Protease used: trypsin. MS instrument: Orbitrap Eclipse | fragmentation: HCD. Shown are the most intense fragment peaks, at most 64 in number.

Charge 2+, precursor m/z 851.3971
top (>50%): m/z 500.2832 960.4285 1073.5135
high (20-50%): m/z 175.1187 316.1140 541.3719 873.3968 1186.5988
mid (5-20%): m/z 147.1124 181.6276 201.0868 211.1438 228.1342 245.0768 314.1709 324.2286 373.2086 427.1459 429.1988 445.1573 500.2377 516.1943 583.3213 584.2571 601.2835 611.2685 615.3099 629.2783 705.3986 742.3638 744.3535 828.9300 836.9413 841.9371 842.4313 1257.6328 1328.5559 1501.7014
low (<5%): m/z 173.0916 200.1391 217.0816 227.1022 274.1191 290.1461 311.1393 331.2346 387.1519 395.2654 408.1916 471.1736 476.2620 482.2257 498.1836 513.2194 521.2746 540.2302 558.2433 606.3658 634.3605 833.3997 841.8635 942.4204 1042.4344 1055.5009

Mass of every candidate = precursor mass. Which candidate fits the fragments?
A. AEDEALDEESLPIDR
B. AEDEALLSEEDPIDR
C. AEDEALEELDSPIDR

Answer: B, AEDEALLSEEDPIDR.

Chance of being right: 99%
Explained peaks: 173.0916 [a2], 175.1187 [y1], 201.0868 [b2], 211.1438 [internal PI], 217.0816 [internal SE], 245.0768 [internal ED], 290.1461 [y2], 314.1709 [internal EAL], 316.1140 [b3], 427.1459 [b4-H2O], 429.1988 [internal DEAL], 445.1573 [b4], 471.1736 [internal EEDP], 498.1836 [b5-H2O], 500.2832 [y4], 516.1943 [b5], 601.2835 [a6], 611.2685 [b6-H2O], 615.3099 [y5], 629.2783 [b6], 742.3638 [b7], 744.3535 [y6], 873.3968 [y7], 942.4204 [y8-H2O], 960.4285 [y8], 1055.5009 [y9-H2O], 1073.5135 [y9], 1186.5988 [y10], 1257.6328 [y11], 1501.7014 [y13]